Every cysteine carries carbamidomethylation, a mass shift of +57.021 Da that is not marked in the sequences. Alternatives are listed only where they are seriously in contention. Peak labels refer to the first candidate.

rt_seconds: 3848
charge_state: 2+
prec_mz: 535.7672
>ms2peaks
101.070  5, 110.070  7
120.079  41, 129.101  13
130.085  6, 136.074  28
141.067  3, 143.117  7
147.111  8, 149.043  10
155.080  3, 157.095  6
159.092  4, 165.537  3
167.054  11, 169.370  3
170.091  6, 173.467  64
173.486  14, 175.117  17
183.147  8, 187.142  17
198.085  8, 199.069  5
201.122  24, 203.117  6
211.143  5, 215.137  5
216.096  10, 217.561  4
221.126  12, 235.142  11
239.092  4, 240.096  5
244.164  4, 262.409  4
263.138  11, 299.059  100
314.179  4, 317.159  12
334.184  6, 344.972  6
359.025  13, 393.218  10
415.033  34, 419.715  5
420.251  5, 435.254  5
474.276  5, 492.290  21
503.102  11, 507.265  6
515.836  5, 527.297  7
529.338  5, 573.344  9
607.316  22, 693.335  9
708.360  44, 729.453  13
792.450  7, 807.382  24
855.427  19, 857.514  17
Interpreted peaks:
ion	m/z
imm(F)	120.08
y1	175.12
b3-H2O	198.09
b3	216.10
y3	393.22
y4-H2O	474.28
y4	492.29
y5	607.32
y6	708.36
y7	855.43
Potential peptides:
1. GGTFTDVFAR (99%)
Chemical formula: C48H71N13O15
Intensity explained: 24%
Cleavages seen: 6 of 9
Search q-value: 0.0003
Order not fixed by the main ion series: G1-T3, F8-A9

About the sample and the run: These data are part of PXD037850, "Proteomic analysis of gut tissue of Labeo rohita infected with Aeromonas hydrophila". The analysed material came from Labeo rohita. Experimental condition: material: intestine tissue; treatment: vehicle (PBS injection); time: 48 hours post infection. Digested with trypsin. Spectra were recorded on Orbitrap Fusion using HCD fragmentation.